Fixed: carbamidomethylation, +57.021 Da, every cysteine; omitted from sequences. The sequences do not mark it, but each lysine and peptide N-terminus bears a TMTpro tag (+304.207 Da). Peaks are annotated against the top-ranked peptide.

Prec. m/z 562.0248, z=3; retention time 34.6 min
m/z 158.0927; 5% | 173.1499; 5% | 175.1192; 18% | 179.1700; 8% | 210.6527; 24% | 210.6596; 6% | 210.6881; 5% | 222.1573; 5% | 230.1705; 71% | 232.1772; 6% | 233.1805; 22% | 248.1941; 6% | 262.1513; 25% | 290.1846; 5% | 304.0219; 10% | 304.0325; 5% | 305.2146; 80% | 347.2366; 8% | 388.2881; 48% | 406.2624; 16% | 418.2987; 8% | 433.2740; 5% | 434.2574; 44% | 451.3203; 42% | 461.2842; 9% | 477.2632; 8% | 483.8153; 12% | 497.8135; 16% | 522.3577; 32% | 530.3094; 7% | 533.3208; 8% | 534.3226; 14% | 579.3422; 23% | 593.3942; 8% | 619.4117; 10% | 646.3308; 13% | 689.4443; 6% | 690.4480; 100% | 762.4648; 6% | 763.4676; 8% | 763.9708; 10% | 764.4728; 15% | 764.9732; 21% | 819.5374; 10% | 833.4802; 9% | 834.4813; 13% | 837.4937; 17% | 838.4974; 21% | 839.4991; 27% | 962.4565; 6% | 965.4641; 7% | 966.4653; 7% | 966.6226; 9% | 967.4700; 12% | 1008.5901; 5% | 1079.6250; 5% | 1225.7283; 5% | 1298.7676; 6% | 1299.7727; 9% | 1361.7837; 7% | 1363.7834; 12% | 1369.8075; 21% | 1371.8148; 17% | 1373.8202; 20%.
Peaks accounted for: 451.3203 y1+ +K, 522.3577 y2+ +A, 593.3942 y3+ +A, 690.4480 y4+ +P, 434.2574 b1+ +E, 497.8135 b3++ +QK, 406.2624 a1+, 534.3226 a2+, 966.6226 a3+, 305.2146 whole tag
Top hit: EQKPAAK
Est. probability: 99%
Could also be: none
Mods: only the fixed ones; Molecular formula: C57[13C]21H133N13[15N]6O20; Theoretical neutral mass: 1683.0501 Da; Mass error: +1.5 ppm; Explained intensity: 34%

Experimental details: organism=Rattus norvegicus. Sample details: strain: Wistar (RjHan:WI), male; material: liver; fraction: 1. enzyme=trypsin. Spectra from Q Exactive HF, fragmentation method HCD.